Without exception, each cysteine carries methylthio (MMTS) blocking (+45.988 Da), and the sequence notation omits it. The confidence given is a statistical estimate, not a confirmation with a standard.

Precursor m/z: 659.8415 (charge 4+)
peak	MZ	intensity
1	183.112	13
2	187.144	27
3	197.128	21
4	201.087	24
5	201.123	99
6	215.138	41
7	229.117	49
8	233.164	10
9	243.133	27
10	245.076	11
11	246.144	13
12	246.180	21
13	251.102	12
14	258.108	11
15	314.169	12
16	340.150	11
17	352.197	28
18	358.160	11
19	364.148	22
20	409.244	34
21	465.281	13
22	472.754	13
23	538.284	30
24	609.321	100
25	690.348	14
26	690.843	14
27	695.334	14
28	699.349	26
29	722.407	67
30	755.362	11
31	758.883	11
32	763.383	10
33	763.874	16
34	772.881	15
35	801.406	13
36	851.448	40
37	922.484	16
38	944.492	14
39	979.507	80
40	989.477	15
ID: LTHLDDSKGELTSFLGAEIAEYVK, 99%
Modified residues: none
Formula: C118H186N28O40
Calculated monoisotopic mass: 2635.3381 Da
Mass error: -0.5 ppm
Backbone bonds with an ion: 14 of 23
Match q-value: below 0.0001
Protein: Glutamate--cysteine ligase (GSH1, P32477)
Protein's organism: Saccharomyces cerevisiae
Neutral mass: 2635.337 Da
Residues the ladder does not order: L1-T2, S7-S13, V23-K24
Identified fragments: a2 187.14 | b2-18 197.13 | int. AE 201.09 | int. LD-28 201.12 | b2 215.14 | int. LD 229.12 | int. EL 243.13 | y2 246.18 | int. GAE 258.11 | int. AEI 314.17 | b3 352.20 | int. AEY 364.15 | y3 409.24 | b4 465.28 | y4 538.28 | y5 609.32 | b13-18^2+ 690.35 | b6 695.33 | b13^2+ 699.35 | y6 722.41 | b14-18^2+ 763.87 | b14^2+ 772.88 | y7 851.45 | y8 922.48 | y9 979.51

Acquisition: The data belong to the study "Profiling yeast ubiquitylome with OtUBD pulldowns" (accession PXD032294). Sample species: Saccharomyces cerevisiae. Sample conditions: material: whole cell lysate, affinity pulldown eluate; medium: YPD; time: mid-exponential phase. Protein cleavage by trypsin. Tandem mass spectra were obtained on Q Exactive.